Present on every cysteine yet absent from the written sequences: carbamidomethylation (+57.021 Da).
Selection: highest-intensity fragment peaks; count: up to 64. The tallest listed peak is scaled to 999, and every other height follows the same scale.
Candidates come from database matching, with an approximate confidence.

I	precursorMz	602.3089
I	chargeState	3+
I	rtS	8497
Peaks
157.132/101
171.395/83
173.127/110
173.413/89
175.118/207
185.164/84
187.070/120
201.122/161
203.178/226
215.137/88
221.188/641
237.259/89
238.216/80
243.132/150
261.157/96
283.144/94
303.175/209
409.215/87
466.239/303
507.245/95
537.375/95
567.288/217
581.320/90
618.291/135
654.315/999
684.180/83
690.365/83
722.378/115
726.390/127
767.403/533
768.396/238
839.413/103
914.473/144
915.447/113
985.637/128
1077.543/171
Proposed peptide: EGLSVLEYFISTYGAR
Estimated probability: 0.99
Modifications: none; Chemical formula: C83H125N19O26; Theoretical neutral mass: 1803.9043 Da; Error: +0.3 ppm; Explained intensity: 55%; Bond coverage: 9 of 15; Source protein: DNA-directed RNA polymerase subunit beta' (rpoC, O67763); Protein's organism: Aquifex aeolicus; Measured neutral mass: 1803.905 Da
Labelled peaks: 654.315 is y(6) | 767.403 is y(7) | 466.239 is y(4) | 567.288 is y(5) | 303.175 is y(3) | 175.118 is y(1) | 1077.543 is y(9) | 201.122 is int(LS) | 243.132 is int(LE) | 914.473 is y(8) | 187.070 is b(2) | 173.127 is int(LS-CO) | 261.157 is int(FI) | 581.320 is b(6)-H2O | 215.137 is int(LE-CO)

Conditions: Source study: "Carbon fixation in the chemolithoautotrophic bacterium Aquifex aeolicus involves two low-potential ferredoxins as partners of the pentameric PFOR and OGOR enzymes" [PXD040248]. In terms of species, the sample is from Aquifex aeolicus. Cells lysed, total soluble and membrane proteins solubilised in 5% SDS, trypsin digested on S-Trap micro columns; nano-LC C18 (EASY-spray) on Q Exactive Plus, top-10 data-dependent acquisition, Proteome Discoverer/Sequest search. Recorded for this sample: strain: VF5; material: cells; medium: SME mineral medium with H2/CO2 and thiosulfate; time: late exponential phase; extract: soluble fraction. Proteolysis was carried out with trypsin. Frag. method: HCD.